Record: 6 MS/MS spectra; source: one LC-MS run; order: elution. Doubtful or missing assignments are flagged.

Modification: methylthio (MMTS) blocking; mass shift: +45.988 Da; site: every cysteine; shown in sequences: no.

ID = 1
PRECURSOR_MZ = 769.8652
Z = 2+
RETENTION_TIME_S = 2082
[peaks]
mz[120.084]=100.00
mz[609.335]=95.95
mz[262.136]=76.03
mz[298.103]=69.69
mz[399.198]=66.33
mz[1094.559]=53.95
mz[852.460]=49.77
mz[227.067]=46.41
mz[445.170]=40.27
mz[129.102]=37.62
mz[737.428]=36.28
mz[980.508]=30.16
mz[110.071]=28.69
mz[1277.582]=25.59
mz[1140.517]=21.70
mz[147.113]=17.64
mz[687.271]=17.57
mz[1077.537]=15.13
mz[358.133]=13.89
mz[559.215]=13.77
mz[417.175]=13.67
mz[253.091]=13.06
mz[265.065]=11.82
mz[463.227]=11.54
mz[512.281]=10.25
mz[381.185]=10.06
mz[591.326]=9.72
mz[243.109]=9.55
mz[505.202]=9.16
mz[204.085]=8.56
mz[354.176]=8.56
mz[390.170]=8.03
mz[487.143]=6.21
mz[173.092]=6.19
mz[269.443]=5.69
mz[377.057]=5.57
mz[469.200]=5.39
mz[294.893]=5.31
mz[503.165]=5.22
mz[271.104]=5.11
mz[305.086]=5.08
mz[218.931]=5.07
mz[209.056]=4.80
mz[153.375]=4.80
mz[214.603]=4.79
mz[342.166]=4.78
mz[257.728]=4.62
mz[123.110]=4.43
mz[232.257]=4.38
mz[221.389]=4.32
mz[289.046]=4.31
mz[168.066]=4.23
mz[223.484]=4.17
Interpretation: EN(-17.03)AFNQDKPIHDK - 75%
Explained peaks:
110.071 imm(H)
129.102 y1-H2O
147.113 y1
209.056 b2-H2O
227.067 b2
243.109 int NQ
253.091 int HD
262.136 y2
298.103 b3
358.133 int NQD
381.185 y3-H2O
399.198 y3
417.175 a4
445.170 b4
463.227 int PIHD
505.202 int FNQD
512.281 y4
559.215 b5
591.326 y5-H2O
609.335 y5
687.271 b6
737.428 y6
852.460 y7
980.508 y8
1077.537 y9-NH3
1094.559 y9
1140.517 b10
1277.582 b11

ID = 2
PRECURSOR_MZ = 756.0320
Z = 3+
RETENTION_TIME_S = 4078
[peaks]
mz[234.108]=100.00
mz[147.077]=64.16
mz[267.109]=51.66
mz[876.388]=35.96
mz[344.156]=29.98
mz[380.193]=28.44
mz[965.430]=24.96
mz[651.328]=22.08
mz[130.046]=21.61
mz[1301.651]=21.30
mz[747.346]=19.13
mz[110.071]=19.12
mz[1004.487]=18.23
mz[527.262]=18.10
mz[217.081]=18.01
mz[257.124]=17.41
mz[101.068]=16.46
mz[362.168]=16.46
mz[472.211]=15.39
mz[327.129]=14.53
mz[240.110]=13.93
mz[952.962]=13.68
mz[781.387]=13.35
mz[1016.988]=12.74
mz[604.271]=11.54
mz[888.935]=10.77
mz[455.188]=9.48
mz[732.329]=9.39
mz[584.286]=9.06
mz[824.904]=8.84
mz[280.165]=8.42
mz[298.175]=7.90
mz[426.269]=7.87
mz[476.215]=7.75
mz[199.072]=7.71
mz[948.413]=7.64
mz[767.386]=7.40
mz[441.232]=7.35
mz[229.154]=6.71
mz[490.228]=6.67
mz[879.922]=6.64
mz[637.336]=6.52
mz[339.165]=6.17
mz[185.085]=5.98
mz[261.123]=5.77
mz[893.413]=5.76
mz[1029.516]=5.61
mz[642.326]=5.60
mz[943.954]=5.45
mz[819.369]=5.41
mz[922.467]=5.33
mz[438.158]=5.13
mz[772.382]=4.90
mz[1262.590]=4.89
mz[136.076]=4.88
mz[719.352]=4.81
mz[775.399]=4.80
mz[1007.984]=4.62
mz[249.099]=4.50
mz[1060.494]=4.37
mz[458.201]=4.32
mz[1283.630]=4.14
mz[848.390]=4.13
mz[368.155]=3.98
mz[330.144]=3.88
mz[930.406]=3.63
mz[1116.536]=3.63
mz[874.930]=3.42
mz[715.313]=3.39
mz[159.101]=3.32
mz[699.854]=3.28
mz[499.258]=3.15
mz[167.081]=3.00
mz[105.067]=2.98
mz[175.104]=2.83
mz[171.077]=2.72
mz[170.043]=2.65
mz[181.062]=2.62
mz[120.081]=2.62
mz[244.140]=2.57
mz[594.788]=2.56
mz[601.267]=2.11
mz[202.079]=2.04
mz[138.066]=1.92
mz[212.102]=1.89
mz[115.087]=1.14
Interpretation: HEIFGYEKPSLPYSQQQQS - 99%
Elemental formula: C102H148N26O33
Order not fixed by the main ion series: H1-E2, P9-S10, Q18-S19
Explained peaks:
110.071 imm(H)
120.081 imm(F)
136.076 imm(Y)
217.081 y2-NH3
234.108 y2
249.099 b2-H2O
257.124 int QQ
261.123 int PY
267.109 b2
280.165 int PSL-H2O
298.175 int PSL
344.156 y3-H2O
362.168 y3
380.193 b3
426.269 int KPSL
472.211 y4-H2O
476.215 int PYSQ
490.228 y4
527.262 b4
584.286 b5
594.788 b10^2
604.271 int PYSQQ
642.326 b11-H2O^2
651.328 b11^2
699.854 b12^2
719.352 a6
732.329 int PYSQQQ
747.346 b6
772.382 b13-H2O^2
781.387 b13^2
824.904 b14^2
848.390 a7
876.388 b7
879.922 b15-H2O^2
888.935 b15^2
943.954 y16^2
948.413 y8-NH3
952.962 b16^2
965.430 y8
1004.487 b8
1007.984 b17-H2O^2
1016.988 b17^2
1060.494 y9-H2O
1262.590 y11
1283.630 b11-H2O
1301.651 b11

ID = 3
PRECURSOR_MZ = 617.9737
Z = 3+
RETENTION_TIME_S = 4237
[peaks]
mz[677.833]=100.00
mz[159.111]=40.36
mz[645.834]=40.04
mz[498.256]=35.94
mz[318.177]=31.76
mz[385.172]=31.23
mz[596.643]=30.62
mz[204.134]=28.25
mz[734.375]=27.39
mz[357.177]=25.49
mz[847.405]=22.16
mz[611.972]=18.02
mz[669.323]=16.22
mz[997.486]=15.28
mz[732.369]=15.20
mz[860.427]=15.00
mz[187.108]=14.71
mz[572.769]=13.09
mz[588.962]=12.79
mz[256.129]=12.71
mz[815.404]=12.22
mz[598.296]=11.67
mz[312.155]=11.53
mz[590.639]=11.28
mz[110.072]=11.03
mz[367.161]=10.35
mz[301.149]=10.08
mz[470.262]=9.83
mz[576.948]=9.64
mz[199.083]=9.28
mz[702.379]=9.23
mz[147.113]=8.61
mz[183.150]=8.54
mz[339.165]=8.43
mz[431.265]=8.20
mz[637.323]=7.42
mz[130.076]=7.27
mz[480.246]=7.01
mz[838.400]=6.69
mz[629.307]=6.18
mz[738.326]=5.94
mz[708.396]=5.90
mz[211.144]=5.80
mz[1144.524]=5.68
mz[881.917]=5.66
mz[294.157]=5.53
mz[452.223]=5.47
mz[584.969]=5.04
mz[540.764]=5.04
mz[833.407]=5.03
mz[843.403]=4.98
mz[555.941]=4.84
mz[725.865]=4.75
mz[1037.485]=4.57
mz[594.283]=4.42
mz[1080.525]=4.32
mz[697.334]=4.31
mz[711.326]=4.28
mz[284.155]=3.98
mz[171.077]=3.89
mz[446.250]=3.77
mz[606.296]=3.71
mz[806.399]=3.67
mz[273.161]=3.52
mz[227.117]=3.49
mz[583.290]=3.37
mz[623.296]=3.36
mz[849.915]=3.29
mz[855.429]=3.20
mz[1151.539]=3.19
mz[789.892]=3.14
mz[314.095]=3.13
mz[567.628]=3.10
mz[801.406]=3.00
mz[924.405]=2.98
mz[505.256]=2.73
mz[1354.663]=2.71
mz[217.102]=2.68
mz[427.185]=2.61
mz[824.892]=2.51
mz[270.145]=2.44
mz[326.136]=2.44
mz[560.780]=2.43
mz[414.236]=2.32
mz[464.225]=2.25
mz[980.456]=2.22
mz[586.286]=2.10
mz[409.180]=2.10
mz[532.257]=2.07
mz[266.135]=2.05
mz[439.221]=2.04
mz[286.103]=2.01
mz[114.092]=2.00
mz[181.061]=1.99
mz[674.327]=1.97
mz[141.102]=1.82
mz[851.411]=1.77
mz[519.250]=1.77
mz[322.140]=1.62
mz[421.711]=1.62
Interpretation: SVSE(-18.01)LPIM(+15.99)HQDWLNGK - 85% / SVS(-18.01)ELPIM(+15.99)HQDWLNGK - 5%
Same sequence; the site is what is uncertain.
Elemental formula: C82H126N22O25S
Order not fixed by the main ion series: D11-W12
Explained peaks (best match):
110.072 imm(H)
147.113 y1
159.111 a2
183.150 int LP-CO
187.108 b2
204.134 y2
211.144 int LP
256.129 b3-H2O
301.149 y3-NH3
312.155 int SE(-18.01)L
318.177 y3
357.177 a4
367.161 b4-H2O
385.172 b4
414.236 y4-NH3
421.711 y7-H2O^2
431.265 y4
470.262 a5
480.246 b5-H2O
498.256 b5
540.764 y9-CH4SO^2
555.941 y14^3
560.780 b10^2
572.769 y9^2
588.962 y15^3
596.643 parent-CH4SO^3
611.972 parent-H2O^3
623.296 int PIM(+15.99)HQ
629.307 y10^2
645.834 y11-CH4SO^2
669.323 y11-NH3^2
677.833 y11^2
702.379 y12-CH4SO^2
708.396 b7
711.326 b12^2
725.865 y12-NH3^2
732.369 y6
734.375 y12^2
738.326 int PIM(+15.99)HQD
789.892 y13^2
801.406 y14-CH4SO^2
824.892 b14^2
833.407 y14^2
843.403 y7-NH3
855.429 b8
860.427 y7
980.456 y8-NH3
997.486 y8
1080.525 y9-CH4SO
1144.524 y9
1354.663 y11

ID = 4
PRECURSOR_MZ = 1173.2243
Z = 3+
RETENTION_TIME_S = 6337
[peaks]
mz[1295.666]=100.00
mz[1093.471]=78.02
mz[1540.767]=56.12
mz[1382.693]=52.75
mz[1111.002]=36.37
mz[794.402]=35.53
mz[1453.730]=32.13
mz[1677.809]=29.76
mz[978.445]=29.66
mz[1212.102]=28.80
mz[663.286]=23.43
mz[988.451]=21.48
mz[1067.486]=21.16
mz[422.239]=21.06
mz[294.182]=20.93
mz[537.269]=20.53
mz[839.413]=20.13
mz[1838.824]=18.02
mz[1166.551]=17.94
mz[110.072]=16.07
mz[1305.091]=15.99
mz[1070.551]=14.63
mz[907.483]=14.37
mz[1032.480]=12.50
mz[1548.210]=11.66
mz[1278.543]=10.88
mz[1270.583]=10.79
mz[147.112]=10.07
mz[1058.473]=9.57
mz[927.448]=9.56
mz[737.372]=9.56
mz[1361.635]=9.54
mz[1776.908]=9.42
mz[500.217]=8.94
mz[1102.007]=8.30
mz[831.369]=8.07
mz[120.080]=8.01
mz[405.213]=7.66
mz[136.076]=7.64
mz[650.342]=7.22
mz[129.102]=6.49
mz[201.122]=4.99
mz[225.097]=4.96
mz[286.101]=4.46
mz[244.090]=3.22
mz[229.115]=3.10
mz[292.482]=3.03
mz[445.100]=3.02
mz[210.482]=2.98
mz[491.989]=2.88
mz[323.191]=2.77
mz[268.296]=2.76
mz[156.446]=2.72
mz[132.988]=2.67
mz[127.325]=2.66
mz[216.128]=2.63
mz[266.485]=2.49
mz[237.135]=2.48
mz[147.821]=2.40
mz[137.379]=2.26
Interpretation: DNNRYPAFN(+0.98)GQFQSVVHSASPGAYIGSIDQFK with an M+2 precursor - 90%
Elemental formula: C157H227N43O50
Order not fixed by the main ion series: D1-R4, P6-A7, G10-Q11, F12-V15, P21-A23
Explained peaks:
110.072 imm(H)
120.080 imm(F)
129.102 y1-H2O
136.076 imm(Y)
147.112 y1
201.122 int SI
225.097 int HS
237.135 int VH
244.090 int DQ
294.182 y2
405.213 y3-NH3
422.239 y3
500.217 b4
537.269 y4
650.342 y5
663.286 b5
737.372 y6
794.402 y7
831.369 b7
839.413 y16^2
907.483 y8
978.445 b8
988.451 b17^2
1058.473 b19-H2O^2
1067.486 b19^2
1070.551 y9
1093.471 b9
1102.007 b20-H2O^2
1111.002 b20^2
1166.551 parent-H2O^3
1212.102 y23^2
1278.543 b11
1295.666 y12
1305.091 b24^2
1361.635 b25^2
1382.693 y13
1453.730 y14
1540.767 y15
1677.809 y16
1776.908 y17
1838.824 b16

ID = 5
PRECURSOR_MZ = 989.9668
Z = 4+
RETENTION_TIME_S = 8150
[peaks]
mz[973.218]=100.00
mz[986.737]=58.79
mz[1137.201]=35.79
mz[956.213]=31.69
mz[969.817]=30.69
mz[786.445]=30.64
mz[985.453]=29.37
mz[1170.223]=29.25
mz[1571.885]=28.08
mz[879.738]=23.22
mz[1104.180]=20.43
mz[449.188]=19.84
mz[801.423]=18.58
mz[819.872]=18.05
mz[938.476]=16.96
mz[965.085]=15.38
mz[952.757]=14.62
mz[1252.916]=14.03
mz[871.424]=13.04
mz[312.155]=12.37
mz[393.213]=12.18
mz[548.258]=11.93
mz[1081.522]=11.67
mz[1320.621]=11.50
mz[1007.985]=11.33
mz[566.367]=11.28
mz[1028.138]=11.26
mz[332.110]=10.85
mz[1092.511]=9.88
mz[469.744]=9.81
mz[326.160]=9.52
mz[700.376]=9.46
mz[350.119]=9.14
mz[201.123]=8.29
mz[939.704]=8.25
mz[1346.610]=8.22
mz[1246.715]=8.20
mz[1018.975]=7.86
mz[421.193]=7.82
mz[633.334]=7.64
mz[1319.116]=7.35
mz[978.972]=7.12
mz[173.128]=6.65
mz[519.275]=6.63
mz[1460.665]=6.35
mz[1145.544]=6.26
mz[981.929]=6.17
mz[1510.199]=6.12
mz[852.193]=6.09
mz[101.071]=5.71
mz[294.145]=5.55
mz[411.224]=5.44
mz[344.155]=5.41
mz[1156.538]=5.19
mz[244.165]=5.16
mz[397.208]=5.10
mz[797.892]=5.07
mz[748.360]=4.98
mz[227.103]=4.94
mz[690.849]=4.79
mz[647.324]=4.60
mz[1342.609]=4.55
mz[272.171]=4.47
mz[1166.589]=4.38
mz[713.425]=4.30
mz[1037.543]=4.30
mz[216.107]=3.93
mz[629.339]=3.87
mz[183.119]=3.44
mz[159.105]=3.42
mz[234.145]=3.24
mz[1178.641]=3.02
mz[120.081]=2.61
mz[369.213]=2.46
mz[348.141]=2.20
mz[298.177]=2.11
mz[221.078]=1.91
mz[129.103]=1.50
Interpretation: VTCVVVDISKDDPEVQFSWFVDDVEVHTAQTQPR with a sodium ion in place of a proton (+21.982 Da) (unlocalised) - 90%
Explained peaks:
101.071 imm(Q)
120.081 imm(F)
173.128 a2
201.123 b2
272.171 y2
332.110 b3-H2O
348.141 int CVV
350.119 b3
421.193 a4
449.188 b4
469.744 y8^2
519.275 y9^2
548.258 b5
629.339 y5
633.334 y11^2
647.324 b6
690.849 y12^2
700.376 y6
748.360 y13^2
797.892 y14^2
801.423 y7
871.424 y15^2
879.738 y22^3
938.476 y8
985.453 parent-H2O^4
1007.985 y17^2
1028.138 y26^3
1037.543 y9
1081.522 y18^2
1104.180 y28^3
1137.201 y29^3
1145.544 y19^2
1166.589 y10
1170.223 y30^3
1252.916 y32^3
1319.116 y22^2
1320.621 b12
1346.610 b23^2
1460.665 b25^2
1510.199 b26^2

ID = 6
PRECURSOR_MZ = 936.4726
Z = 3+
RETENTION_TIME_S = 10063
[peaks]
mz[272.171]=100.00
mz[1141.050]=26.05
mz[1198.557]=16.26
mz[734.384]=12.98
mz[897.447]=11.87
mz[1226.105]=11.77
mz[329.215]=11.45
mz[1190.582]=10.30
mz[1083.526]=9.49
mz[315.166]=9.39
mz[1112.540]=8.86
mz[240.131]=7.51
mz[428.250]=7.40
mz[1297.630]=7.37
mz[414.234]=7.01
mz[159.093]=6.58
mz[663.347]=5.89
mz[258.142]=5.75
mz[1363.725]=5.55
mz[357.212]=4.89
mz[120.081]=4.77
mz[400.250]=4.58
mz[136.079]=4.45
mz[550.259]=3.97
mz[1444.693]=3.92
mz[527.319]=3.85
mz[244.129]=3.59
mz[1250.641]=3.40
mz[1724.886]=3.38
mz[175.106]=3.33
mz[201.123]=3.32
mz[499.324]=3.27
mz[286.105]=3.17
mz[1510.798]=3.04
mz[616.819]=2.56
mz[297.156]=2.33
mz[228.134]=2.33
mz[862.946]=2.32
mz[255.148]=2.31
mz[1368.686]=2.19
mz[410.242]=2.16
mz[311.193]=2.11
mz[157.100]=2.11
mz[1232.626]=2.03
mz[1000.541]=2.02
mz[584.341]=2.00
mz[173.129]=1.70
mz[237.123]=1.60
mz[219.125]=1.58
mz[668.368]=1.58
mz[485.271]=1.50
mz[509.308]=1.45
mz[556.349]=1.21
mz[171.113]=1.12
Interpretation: not identified

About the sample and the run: Protease: trypsin. Acquired on LTQ Orbitrap Elite.